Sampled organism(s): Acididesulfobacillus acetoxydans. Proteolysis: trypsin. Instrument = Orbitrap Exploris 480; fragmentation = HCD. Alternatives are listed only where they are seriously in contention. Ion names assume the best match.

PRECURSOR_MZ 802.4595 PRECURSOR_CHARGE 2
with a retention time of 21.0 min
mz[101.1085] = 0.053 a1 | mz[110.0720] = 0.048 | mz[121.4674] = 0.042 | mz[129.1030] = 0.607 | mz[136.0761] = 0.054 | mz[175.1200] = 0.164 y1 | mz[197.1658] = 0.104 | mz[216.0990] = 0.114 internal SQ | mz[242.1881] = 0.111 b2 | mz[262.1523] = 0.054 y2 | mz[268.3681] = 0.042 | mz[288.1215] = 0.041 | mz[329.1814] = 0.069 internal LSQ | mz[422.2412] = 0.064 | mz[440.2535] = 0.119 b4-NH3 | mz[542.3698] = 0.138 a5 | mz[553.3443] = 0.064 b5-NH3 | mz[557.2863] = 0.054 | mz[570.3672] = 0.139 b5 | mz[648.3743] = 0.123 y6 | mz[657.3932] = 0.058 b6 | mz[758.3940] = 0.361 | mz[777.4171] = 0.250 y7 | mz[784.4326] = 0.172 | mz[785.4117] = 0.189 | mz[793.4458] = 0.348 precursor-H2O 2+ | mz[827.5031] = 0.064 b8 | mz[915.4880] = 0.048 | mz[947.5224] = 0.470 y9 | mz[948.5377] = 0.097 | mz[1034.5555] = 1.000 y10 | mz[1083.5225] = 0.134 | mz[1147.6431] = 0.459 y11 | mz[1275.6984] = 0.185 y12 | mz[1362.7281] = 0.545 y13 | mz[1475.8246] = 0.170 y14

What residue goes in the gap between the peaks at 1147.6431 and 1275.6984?
The separation is 128.0553, consistent with glutamine (Q) at residue mass 128.0586.

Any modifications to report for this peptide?
Negative.

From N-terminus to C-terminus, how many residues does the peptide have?
It contains 15 residues.

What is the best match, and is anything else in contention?
KLSQLSGIETATISR - firm

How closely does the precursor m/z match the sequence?
Theoretical m/z 802.4543; mass error +6.5 ppm.

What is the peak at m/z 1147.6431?
Ion y11 is the peak at m/z 1147.6431: the last 11 residues (LSGIETATISR), charge 1+.